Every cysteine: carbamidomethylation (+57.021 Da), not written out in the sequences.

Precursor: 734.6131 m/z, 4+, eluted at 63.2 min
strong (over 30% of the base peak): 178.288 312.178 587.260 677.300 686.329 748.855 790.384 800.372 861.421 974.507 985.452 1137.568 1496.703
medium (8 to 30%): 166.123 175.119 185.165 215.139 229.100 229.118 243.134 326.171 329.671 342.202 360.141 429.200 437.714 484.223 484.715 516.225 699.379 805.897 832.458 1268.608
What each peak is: {"175.119": "y1 +R", "312.178": "y2 +H", "677.300": "y5 +SYD", "790.384": "y6 +L", "861.421": "y7 +A", "974.507": "y8 +L", "1137.568": "y9 +Y", "1268.608": "y10 +M", "1496.703": "y12 +PM", "748.855": "y12^2", "516.225": "b4", "587.260": "b5 +A", "686.329": "b6 +V", "800.372": "b7 +N", "429.200": "b8^2 +G", "985.452": "b9 +Q", "484.223": "b9-H2O^2", "484.715": "b9-NH3^2", "215.139": "internal EI-CO", "229.100": "internal PM", "229.118": "internal VE", "243.134": "internal EI", "342.202": "internal VEI", "360.141": "internal PMM"}
Possible sequences:
- DRPM(ox)AVNGQVEILPMMYLALSYDHR | 99%
Calculated monoisotopic mass: 2934.4190 Da; Intensity explained: 77%; Bonds covered: 15 of 24; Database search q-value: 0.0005; Organism: Escherichia coli; Neutral mass: 2934.423 Da

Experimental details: Sample species: Escherichia coli. The sample: run type: fraction series; strain: K12; material: affinity pull-down eluate from cell lysate; genotype: SPA-tagged yacL; treatment: anti-FLAG pull-down, bait YacL; extract: sulfo-SDA crosslinked tryptic peptides, peptide size exclusion fraction; fraction: SEC fraction 06. The enzyme used for digestion was trypsin. The instrument was Orbitrap Fusion Lumos.